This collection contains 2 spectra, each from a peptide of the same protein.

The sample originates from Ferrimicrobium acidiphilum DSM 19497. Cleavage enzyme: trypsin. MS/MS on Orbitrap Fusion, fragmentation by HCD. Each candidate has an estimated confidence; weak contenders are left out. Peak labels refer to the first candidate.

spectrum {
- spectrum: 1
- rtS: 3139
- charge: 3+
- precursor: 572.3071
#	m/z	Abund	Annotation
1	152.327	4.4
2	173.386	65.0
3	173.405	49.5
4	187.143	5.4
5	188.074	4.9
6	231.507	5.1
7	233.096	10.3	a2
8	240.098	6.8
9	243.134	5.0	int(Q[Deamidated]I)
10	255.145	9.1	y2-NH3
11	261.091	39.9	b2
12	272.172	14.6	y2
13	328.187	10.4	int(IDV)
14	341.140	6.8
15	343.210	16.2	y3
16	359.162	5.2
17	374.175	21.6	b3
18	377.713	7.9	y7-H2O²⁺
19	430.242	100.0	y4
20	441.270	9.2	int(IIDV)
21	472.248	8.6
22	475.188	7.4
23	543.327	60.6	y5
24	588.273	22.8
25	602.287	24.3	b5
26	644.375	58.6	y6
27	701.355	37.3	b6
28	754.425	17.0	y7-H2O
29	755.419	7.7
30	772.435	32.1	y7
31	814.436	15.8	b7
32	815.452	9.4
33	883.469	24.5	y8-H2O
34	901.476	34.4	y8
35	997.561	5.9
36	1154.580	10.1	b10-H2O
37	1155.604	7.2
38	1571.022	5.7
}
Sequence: MQ[Deamidated]IIDVIEQTISAPR (secure, 98%)

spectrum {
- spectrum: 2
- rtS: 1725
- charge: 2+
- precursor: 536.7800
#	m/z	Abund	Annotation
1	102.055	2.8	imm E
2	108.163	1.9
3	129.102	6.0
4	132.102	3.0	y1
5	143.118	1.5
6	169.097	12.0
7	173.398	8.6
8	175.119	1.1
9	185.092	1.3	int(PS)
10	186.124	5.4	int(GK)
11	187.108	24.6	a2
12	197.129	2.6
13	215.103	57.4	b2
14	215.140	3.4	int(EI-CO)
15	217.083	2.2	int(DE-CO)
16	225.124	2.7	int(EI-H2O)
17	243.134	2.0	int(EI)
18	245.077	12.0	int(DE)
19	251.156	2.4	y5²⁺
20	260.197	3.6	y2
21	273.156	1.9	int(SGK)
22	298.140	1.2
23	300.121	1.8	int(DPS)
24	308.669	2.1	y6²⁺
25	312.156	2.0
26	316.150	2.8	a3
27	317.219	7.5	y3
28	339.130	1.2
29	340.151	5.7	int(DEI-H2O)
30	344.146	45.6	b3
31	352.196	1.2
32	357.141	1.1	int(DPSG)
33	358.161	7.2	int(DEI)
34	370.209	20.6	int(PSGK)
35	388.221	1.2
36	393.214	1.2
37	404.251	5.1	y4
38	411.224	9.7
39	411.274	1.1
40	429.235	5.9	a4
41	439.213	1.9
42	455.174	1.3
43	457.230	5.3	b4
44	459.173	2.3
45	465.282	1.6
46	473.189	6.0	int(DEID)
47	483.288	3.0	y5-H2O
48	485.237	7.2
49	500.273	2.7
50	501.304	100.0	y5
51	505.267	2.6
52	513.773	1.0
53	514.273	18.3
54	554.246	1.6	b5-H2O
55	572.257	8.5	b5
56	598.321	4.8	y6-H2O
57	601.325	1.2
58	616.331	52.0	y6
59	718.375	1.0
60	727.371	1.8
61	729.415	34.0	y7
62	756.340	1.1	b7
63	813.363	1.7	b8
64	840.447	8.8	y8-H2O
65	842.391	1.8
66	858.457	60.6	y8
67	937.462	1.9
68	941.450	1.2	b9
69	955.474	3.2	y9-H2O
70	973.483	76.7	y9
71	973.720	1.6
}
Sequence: VDEIDPSGKL (secure, 99%)

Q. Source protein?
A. Polyribonucleotide nucleotidyltransferase (pnp, A0A0D8FYI0).

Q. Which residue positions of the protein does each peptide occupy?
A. MQIIDVIEQTISAPR (552-566), VDEIDPSGKL (703-712).

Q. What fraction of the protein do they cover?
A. 3% coverage, from 25 of 768 residues.